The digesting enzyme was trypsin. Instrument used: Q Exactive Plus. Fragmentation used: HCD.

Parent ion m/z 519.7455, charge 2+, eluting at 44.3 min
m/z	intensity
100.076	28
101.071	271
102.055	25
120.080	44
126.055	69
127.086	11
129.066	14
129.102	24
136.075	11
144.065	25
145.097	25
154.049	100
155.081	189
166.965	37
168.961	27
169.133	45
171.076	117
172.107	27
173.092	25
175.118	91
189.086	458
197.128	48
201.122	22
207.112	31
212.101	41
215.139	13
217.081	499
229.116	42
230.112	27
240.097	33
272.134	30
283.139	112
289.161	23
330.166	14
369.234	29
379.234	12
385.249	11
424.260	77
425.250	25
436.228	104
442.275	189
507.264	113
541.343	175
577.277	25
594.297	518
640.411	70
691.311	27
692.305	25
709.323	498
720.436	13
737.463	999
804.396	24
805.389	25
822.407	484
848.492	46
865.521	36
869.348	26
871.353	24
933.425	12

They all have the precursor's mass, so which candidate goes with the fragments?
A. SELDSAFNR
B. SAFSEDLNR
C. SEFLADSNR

Answer A: SELDSAFNR.

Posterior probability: 99%
Explained peaks:
- imm. E, 102.055
- imm. F, 120.080
- y1, 175.118
- a2, 189.086
- internal-LD-CO, 201.122
- b2, 217.081
- internal-LD, 229.116
- y2-NH3, 272.134
- y2, 289.161
- b3, 330.166
- y3, 436.228
- y4, 507.264
- y5, 594.297
- y6-H2O, 691.311
- y6, 709.323
- y7-H2O, 804.396
- y7, 822.407